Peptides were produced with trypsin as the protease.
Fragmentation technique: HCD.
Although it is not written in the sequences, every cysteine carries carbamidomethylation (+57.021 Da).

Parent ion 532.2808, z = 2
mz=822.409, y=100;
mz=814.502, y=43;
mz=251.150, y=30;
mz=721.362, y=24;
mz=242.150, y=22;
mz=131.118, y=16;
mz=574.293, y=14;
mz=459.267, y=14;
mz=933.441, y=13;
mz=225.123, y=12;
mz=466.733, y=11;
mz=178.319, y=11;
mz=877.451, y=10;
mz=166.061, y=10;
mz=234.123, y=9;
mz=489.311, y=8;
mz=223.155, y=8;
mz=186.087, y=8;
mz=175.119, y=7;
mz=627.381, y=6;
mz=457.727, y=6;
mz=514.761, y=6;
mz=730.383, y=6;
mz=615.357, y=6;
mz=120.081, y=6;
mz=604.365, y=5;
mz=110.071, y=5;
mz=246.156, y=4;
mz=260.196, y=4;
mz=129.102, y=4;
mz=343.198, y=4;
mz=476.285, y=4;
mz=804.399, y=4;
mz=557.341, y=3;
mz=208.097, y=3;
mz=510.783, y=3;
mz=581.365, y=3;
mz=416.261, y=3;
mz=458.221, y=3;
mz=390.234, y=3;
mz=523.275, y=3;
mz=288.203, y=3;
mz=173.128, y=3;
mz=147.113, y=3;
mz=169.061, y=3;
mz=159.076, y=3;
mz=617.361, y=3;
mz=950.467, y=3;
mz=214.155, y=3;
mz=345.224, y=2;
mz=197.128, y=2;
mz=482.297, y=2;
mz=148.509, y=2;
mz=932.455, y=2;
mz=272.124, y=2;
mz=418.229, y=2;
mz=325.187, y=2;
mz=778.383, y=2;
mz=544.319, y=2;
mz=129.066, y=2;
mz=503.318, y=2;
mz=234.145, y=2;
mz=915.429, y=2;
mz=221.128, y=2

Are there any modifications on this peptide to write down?
None.

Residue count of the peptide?
Length: 9 residues.

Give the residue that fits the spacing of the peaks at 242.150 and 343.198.
They sit 101.048 apart, and that matches threonine (T) (residue mass 101.048).

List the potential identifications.
LQTFDNVAR
Confidence: 99%

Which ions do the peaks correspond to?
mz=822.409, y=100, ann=y7;
mz=814.502, y=43, ann=?;
mz=251.150, y=30, ann=?;
mz=721.362, y=24, ann=y6;
mz=242.150, y=22, ann=b2;
mz=131.118, y=16, ann=?;
mz=574.293, y=14, ann=y5;
mz=459.267, y=14, ann=y4;
mz=933.441, y=13, ann=y8-NH3;
mz=225.123, y=12, ann=b2-NH3;
mz=466.733, y=11, ann=y8-H2O^2;
mz=178.319, y=11, ann=?;
mz=877.451, y=10, ann=?;
mz=166.061, y=10, ann=?;
mz=234.123, y=9, ann=?;
mz=489.311, y=8, ann=?;
mz=223.155, y=8, ann=?;
mz=186.087, y=8, ann=?;
mz=175.119, y=7, ann=y1;
mz=627.381, y=6, ann=?;
mz=457.727, y=6, ann=?;
mz=514.761, y=6, ann=?;
mz=730.383, y=6, ann=?;
mz=615.357, y=6, ann=?;
mz=120.081, y=6, ann=immonium F;
mz=604.365, y=5, ann=?;
mz=110.071, y=5, ann=?;
mz=246.156, y=4, ann=y2;
mz=260.196, y=4, ann=?;
mz=129.102, y=4, ann=?;
mz=343.198, y=4, ann=b3;
mz=476.285, y=4, ann=?;
mz=804.399, y=4, ann=y7-H2O;
mz=557.341, y=3, ann=?;
mz=208.097, y=3, ann=?;
mz=510.783, y=3, ann=?;
mz=581.365, y=3, ann=?;
mz=416.261, y=3, ann=?;
mz=458.221, y=3, ann=?;
mz=390.234, y=3, ann=?;
mz=523.275, y=3, ann=precursor-H2O^2;
mz=288.203, y=3, ann=?;
mz=173.128, y=3, ann=?;
mz=147.113, y=3, ann=?;
mz=169.061, y=3, ann=?;
mz=159.076, y=3, ann=?;
mz=617.361, y=3, ann=?;
mz=950.467, y=3, ann=y8;
mz=214.155, y=3, ann=a2;
mz=345.224, y=2, ann=y3;
mz=197.128, y=2, ann=?;
mz=482.297, y=2, ann=?;
mz=148.509, y=2, ann=?;
mz=932.455, y=2, ann=y8-H2O;
mz=272.124, y=2, ann=?;
mz=418.229, y=2, ann=?;
mz=325.187, y=2, ann=b3-H2O;
mz=778.383, y=2, ann=?;
mz=544.319, y=2, ann=?;
mz=129.066, y=2, ann=?;
mz=503.318, y=2, ann=?;
mz=234.145, y=2, ann=?;
mz=915.429, y=2, ann=?;
mz=221.128, y=2, ann=?
Apparently also in the isolation window: LHPITLGVSK [z=2] - y1 147.113, y2 234.145, b2 251.150, y4 390.234, y5 503.318, y6 604.365, y8 814.502